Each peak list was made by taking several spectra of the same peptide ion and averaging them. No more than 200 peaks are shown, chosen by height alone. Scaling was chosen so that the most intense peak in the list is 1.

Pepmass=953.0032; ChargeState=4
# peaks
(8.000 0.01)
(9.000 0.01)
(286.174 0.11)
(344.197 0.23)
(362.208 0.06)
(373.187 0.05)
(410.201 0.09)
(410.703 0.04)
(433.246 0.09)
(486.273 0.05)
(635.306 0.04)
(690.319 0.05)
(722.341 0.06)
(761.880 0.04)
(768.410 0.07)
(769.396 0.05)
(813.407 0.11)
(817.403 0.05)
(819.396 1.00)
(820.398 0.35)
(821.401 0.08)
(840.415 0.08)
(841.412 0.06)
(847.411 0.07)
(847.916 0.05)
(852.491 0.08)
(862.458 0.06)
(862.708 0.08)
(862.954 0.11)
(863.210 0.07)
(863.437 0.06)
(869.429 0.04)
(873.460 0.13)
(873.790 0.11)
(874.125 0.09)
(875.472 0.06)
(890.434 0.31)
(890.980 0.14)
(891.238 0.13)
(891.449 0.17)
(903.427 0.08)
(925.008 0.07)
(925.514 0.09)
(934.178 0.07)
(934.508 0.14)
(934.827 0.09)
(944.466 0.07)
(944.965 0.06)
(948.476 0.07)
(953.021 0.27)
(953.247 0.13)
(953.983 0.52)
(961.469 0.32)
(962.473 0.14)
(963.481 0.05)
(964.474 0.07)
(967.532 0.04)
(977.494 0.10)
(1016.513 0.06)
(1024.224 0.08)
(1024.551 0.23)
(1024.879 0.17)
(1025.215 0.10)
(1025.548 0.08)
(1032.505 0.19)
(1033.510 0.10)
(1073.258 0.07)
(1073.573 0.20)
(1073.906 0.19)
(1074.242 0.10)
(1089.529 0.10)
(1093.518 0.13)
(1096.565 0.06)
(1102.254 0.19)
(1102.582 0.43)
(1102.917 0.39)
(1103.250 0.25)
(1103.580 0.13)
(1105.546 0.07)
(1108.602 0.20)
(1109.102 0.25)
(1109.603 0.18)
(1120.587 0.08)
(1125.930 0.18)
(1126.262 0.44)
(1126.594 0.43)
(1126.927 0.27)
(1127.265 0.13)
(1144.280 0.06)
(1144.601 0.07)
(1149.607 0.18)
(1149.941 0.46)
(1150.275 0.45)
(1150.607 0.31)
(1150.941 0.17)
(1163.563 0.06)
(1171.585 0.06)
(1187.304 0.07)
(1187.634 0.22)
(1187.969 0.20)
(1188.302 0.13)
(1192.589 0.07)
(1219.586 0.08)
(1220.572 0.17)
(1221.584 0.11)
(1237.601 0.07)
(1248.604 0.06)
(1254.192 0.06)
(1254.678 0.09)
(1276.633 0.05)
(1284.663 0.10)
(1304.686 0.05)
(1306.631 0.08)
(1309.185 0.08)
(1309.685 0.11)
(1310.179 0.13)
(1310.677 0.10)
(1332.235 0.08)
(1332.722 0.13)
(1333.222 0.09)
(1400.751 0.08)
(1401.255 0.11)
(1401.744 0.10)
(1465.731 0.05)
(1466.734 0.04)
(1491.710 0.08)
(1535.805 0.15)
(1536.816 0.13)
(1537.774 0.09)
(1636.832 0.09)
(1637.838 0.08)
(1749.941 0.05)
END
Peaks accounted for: 1149.941 y32+++, 1150.275 y32+++ iso1, 1126.262 y31+++, 1102.582 y30+++, 1126.594 y31+++ iso1, 1102.917 y30+++ iso1, 1150.607 y32+++ iso2, 1126.927 y31+++ iso2, 1109.102 y20++ iso1, 1103.250 y30+++ iso2, 1024.551 y28+++, 344.197 b3-H2O, 1187.634 y33+++, 1073.573 y29+++, 1187.969 y33+++ iso1, 1108.602 y20++, 1073.906 y29+++ iso1, 1109.603 y20++ iso2, 1024.879 y28+++ iso1, 1150.941 y32+++ iso3, 1535.805 y13, 934.508 y25+++ iso1, 890.980 y33++++, 1536.816 y13 iso1, 1103.580 y30+++ iso3, 1332.722 y24++ iso1, 1188.302 y33+++ iso2, 1127.265 y31+++ iso3, 1093.518 y9-H2O, 891.238 y33++++ iso1, 862.954 y32++++ iso1, 1401.255 y25++ iso1, 286.174 int TIA, 1284.663 b13-H2O, 1025.215 y28+++ iso2, 1074.242 y29+++ iso2, 1401.744 y25++ iso2, 1636.832 y14, 934.827 y25+++ iso2, 1254.678 y22++ iso1, 1333.222 y24++ iso2, 433.246 b4, 925.514 y16++ iso1, 1637.838 y14 iso1, 862.708 y32++++, 1332.235 y24++, 840.415 y7, 1025.548 y28+++ iso3, 1400.751 y25++, 934.178 y25+++, 863.210 y32++++ iso2, 768.410 y13++, 925.008 y16++, 875.472 y15++, 362.208 b3, 841.412 y7 iso1, 1254.192 y22++, 862.458 b25+++, 1749.941 y15, 486.273 b5-H2O, 1465.731 b14, 1466.734 b14 iso1
ID: FTIAASFGN(deam)VHGVYKPGNVVLTPTILRDSQEYVSK - firm, 99%
Mods: deamidation on N9; Formula: C174H270N44O52; Intensity explained: 54%; Bond coverage: 17 of 34; Order not shown by the fragments: F1-T2, G8-V10, G12-V13, P16-V19, P23-I25, L26-D28, S29-K35

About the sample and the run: Sample: Escherichia coli. The data were collected using HCD fragmentation.